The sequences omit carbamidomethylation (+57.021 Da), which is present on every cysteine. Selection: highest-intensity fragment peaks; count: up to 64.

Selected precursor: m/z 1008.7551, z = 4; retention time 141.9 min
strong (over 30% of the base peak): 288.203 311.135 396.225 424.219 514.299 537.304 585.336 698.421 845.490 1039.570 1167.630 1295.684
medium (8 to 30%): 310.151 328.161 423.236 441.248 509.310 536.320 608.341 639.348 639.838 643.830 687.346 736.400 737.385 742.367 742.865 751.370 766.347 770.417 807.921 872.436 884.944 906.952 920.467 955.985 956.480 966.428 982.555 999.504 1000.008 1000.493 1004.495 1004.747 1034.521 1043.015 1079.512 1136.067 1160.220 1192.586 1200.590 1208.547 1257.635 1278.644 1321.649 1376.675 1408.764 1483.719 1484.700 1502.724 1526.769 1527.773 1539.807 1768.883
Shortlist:
#1 QQALIAEIANHDSQIESVSSAANDMIQQGHFLAPEIR (confidence 0.99)
Modifications: none
Formula: C172H275N51O59S
Theoretical neutral mass: 4030.9807 Da
Matched intensity: 82%
Backbone bonds with an ion: 21 of 36
Protein match: Spectrin alpha chain (spc-1, Q21408)
Annotated peaks:
* 514.299 = y_4
* 311.135 = b_3-17
* 585.336 = y_5
* 424.219 = b_4-17
* 1039.570 = y_9
* 1295.684 = y_11
* 288.203 = y_2
* 845.490 = y_7
* 698.421 = y_6
* 1167.630 = y_10
* 537.304 = b_5-17
* 1043.015 = y_19^2
* 328.161 = b_3
* 1000.008 = y_18^2 isotope
* 751.370 = b_14-18^2
* 982.555 = y_8
* 423.236 = b_4-18
* 1408.764 = y_12
* 920.467 = y_16^2
* 956.480 = y_17^2 isotope
* 310.151 = b_3-18
* 1502.724 = b_14-17
* 999.504 = y_18^2
* 608.341 = b_6-17
* 441.248 = b_4
* 1278.644 = y_11-17
* 737.385 = b_7-17
* 1136.067 = y_21^2
* 884.944 = y_15^2
* 872.436 = b_16-18^2
* 955.985 = y_17^2
* 639.838 = y_11-17^2
* 1200.590 = y_22^2
* 770.417 = y_13^2
* 1539.807 = y_13
* 643.830 = b_12-18^2
* 1768.883 = y_15
* 536.320 = b_5-18
* 687.346 = b_13-18^2
* 1004.747 = precursor-17^4 isotope
* 1004.495 = precursor-17^4
* 736.400 = b_7-18
* 1160.220 = y_32^3
* 807.921 = b_15-18^2
* 639.348 = y_11-18^2

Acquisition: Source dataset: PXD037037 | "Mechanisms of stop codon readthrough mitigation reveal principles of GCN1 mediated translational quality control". The study covers Caenorhabditis elegans and Homo sapiens. Enzymatic digestion was performed using trypsin. Instrument = Q Exactive HF; fragmentation = HCD.